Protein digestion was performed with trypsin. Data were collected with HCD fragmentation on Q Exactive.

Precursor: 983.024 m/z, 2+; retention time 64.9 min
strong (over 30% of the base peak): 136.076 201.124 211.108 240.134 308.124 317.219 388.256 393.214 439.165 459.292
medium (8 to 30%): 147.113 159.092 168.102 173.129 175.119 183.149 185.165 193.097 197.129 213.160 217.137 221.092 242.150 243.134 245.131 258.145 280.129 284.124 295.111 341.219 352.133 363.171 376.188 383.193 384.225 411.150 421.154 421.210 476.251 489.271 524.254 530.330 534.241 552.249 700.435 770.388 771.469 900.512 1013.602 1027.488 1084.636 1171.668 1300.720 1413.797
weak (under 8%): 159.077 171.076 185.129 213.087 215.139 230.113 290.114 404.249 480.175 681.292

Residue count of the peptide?
20 residues.

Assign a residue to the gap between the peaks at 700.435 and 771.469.
The separation is 71.034, consistent with alanine (A) at residue mass 71.037.

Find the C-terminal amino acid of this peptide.
Lysine [K].

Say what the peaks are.
imm Y: 136.076
int(SGY): 308.124
y5: 459.292
a4: 393.214
b2: 201.124
int(SGYM): 439.165
y4: 388.256
b3-18: 240.134
y3: 317.219
y13: 1171.668
y8: 700.435
y1: 147.113
y9: 771.469
y6: 530.330
b5: 552.249
b3: 258.145
y10: 900.512
a5: 524.254
b4: 421.210
int(GY-28): 193.097
y14: 1300.720
int(ML-28): 217.137
int(GYM): 352.133
y11: 1013.602
a2: 173.129
y12: 1084.636
int(LE): 243.134
int(ML): 245.131
int(AGL): 242.150
y15: 1413.797
int(YM): 295.111
b5-18: 534.241
int(GY): 221.092
int(AL): 185.129
int(LE-28): 215.139
int(SGY-18): 290.114
int(SA): 159.077

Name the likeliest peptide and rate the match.
ISGYMLESALEAGLAAAGLK
Estimated confidence: very high

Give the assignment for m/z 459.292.
m/z: 459.292 | Ion: y5 | Description: the last 5 residues (AAGLK), charge 1+

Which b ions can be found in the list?
b2, b3, b4 and b5.

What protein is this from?
Phosphoglucosamine mutase (glmM, A0A289G9L4), residues 54 to 73.